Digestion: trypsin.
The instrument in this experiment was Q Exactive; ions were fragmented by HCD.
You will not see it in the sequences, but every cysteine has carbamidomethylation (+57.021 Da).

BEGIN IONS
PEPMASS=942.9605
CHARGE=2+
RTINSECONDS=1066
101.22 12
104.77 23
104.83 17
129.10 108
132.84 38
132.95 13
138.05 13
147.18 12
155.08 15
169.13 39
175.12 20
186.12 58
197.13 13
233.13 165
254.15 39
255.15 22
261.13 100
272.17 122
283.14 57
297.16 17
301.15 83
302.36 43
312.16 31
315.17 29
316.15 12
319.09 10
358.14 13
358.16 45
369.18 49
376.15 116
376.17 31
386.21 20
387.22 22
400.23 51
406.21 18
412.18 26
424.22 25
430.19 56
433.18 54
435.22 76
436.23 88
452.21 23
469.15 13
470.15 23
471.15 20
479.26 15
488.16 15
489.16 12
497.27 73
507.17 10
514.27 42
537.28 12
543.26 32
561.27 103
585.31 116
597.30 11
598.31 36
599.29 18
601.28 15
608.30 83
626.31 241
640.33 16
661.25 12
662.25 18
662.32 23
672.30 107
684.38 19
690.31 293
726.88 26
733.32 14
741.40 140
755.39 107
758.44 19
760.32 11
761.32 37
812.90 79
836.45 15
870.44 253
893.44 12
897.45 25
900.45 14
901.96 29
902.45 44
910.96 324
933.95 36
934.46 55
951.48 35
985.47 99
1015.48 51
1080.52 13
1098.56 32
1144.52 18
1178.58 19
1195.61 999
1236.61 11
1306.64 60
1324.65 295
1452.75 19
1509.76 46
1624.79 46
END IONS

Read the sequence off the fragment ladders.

Precursor: m/z 942.9605; charge: 2+; neutral mass: 1883.906 Da.

y ions: C-terminus first, starting mass water plus a proton (19.018):
y1 175.12: +156.10 = R
y2 272.17: +97.05 = P
y3 400.23: +128.06 = Q
y4 514.27: +114.04 = N
y5 585.31: +71.04 = A
y6 684.38: +99.07 = V
y7 741.40: +57.02 = G
y8 870.44: +129.04 = E
y9 985.47: +115.03 = D
y10 1098.56: +113.09 = L/I
y11 1195.61: +97.05 = P
y12 1324.65: +129.04 = E
y13 1452.75: +128.10 = K
y14 1509.76: +57.01 = G
y15 1624.79: +115.03 = D
MH+ exceeds the last y ion by 260.12, corresponding to a gap (could be L/I + M(+15.99), or P + Y, in either order)

b series, read from the N-terminus, starting from a proton (1.007):
b2 261.13: +260.12 = a gap (could be L/I + M(+15.99), or P + Y, in either order)
b3 376.15: +115.02 = D
b4 433.18: +57.03 = G
b5 561.27: +128.09 = K
b6 690.31: +129.04 = E
b8 900.45: +210.14 = a gap (could be L/I + P, in either order)
b9 1015.48: +115.03 = D
b10 1144.52: +129.04 = E

From these steps alone: [260.12]DGKEPLDEGVANQPR. L = Leu or Ile.

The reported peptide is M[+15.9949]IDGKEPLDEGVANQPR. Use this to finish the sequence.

M[+15.9949]I accounts for the 260.12 gap (calc. 260.119).
Its calculated mass is 1883.905 Da, and the precursor gives 1883.906.

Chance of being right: 99%
Peak labels:
- y1, 175.12
- internal GK, 186.12
- b2-CH4SO, 197.13
- a2, 233.13
- y2-NH3, 255.15
- b2, 261.13
- y2, 272.17
- internal GKE-H2O, 297.16
- internal DGK, 301.15
- b3-CH4SO, 312.16
- internal GKE, 315.17
- b3-H2O, 358.14
- internal LDE, 358.16
- b4-CH4SO, 369.18
- b3, 376.15
- y3, 400.23
- internal DGKE, 430.19
- b4, 433.18
- b5-CH4SO, 497.27
- y4, 514.27
- b5-H2O, 543.26
- b5, 561.27
- y5, 585.31
- y11(2+), 598.31
- b6-CH4SO, 626.31
- a6, 662.32
- b6-H2O, 672.30
- y6, 684.38
- b6, 690.31
- y13(2+), 726.88
- y7, 741.40
- y14(2+), 755.39
- y15(2+), 812.90
- b8-CH4SO, 836.45
- y8, 870.44
- b8, 900.45
- prec-CH4SO(2+), 910.96
- prec-H2O(2+), 933.95
- prec-NH3(2+), 934.46
- b9-CH4SO, 951.48
- y9, 985.47
- b9, 1015.48
- b10-CH4SO, 1080.52
- y10, 1098.56
- b10, 1144.52
- y11-NH3, 1178.58
- y11, 1195.61
- b12-CH4SO, 1236.61
- y12-H2O, 1306.64
- y12, 1324.65
- y13, 1452.75
- y14, 1509.76
- y15, 1624.79